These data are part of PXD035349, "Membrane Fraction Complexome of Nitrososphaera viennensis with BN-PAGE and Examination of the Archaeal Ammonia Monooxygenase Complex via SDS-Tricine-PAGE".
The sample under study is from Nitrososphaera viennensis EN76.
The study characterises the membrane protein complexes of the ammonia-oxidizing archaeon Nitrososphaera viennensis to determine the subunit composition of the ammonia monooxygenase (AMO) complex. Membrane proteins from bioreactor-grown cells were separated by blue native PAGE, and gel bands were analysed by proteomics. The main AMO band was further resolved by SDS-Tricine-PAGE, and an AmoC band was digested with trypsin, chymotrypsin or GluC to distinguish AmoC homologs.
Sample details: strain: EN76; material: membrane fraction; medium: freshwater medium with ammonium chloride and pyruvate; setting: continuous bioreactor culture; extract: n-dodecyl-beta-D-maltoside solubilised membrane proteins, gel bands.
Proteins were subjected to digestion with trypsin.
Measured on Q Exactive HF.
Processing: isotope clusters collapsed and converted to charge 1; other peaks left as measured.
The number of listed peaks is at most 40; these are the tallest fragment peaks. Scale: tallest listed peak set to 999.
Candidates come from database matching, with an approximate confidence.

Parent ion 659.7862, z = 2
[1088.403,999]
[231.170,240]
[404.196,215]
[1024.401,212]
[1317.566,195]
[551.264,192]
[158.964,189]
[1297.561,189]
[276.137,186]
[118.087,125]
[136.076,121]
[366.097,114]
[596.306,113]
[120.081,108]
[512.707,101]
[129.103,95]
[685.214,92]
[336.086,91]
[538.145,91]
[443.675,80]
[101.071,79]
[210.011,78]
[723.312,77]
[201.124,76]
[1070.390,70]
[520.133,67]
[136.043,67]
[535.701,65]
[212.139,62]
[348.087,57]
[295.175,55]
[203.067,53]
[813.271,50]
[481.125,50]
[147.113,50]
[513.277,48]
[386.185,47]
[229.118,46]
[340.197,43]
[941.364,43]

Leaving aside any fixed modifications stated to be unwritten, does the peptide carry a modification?
Yes, the peptide is modified: oxidation on M1 and dioxidation on M7.

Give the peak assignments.
118.087 = y1 +V | 231.170 = y2 +L | 276.137 = b2 +M(ox)K | 404.196 = b3 +Q | 551.264 = b4 +F | 723.312 = b6 +GD | 443.675 = b7++ +M(diox) | 1088.403 = b9 +SD | 212.139 = b2-CH4SO | 340.197 = b3-CH4SO | 386.185 = b3-H2O | 1024.401 = b9-CH4SO | 1070.390 = b9-H2O | 535.701 = b9-H2O++ | 201.124 = int(DL-CO) | 203.067 = int(SD) | 229.118 = int(DL) | 336.086 = int(GDM(diox)) | 348.087 = int(DM(diox)S-H2O) | 366.097 = int(DM(diox)S) | 481.125 = int(DM(diox)SD) | 101.071 = imm. Q | 120.081 = imm. F

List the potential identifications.
1) M(ox)KQFGDM(diox)SDLV	90%

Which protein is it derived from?
Uncharacterized protein (NVIE_025910, A0A060HUX3), residues 178 to 188.

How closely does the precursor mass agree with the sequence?
Error in ppm: -0.2 (calculated m/z 659.7863).